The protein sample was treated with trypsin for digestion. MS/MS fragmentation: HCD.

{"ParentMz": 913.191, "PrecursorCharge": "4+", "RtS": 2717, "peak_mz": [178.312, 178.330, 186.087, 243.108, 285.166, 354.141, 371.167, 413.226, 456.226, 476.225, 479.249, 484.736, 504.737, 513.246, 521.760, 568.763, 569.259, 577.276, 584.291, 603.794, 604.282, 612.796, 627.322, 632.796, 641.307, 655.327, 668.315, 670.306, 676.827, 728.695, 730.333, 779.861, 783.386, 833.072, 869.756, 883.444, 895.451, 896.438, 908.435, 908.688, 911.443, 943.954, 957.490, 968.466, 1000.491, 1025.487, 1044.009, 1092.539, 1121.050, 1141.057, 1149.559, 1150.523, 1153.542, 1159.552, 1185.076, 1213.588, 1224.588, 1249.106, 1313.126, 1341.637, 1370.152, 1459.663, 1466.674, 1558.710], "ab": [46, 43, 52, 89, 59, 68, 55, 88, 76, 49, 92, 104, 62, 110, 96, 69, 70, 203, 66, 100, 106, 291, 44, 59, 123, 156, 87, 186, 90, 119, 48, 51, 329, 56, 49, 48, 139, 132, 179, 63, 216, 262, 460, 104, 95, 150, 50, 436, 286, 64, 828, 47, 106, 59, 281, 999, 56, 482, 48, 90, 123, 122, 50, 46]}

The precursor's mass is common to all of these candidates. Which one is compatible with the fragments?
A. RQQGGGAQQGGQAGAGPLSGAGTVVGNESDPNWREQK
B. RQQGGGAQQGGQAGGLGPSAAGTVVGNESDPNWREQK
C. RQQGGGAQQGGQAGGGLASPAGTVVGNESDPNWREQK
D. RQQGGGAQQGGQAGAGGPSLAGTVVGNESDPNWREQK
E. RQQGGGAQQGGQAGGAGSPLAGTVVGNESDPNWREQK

D - RQQGGGAQQGGQAGAGGPSLAGTVVGNESDPNWREQK. Tally of matched b and y ions: 35 for A, 32 for B, 32 for C, 40 for D and 37 for E.

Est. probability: 0.99
Labelled peaks: internal QG 186.09, internal QGG 243.11, b_2 285.17, internal QQGG 371.17, b_3 413.23, b_9 2+ 456.23, b_10-NH3 2+ 476.23, y_7 2+ 479.25, b_10 2+ 484.74, b_11-NH3 2+ 504.74, b_11 2+ 513.25, b_12-NH3 2+ 568.76, b_12-NH3 2+ isotope 569.26, b_12 2+ 577.28, b_6 584.29, b_13-H2O 2+ 603.79, b_13-NH3 2+ 604.28, b_13 2+ 612.80, b_14-NH3 2+ 632.80, b_14 2+ 641.31, b_7 655.33, b_15-NH3 2+ 668.32, b_15 2+ 676.83, y_20 3+ 728.70, y_12 2+ 730.33, y_13 2+ 779.86, b_8 783.39, y_25 3+ 833.07, a_9 883.44, y_16 2+ 908.44, p-H2O 4+ 908.69, b_9 911.44, y_17 2+ 943.95, y_7 957.49, b_10 968.47, y_18 2+ 1000.49, b_11 1025.49, y_19 2+ 1044.01, y_20 2+ 1092.54, y_21 2+ 1121.05, y_22 2+ 1149.56, b_12 1153.54, y_9 1159.55, y_23 2+ 1185.08, y_24 2+ 1213.59, b_13 1224.59, y_25 2+ 1249.11, y_26 2+ 1313.13, y_27 2+ 1341.64, y_28 2+ 1370.15, y_12 1459.66, b_17 1466.67, y_13 1558.71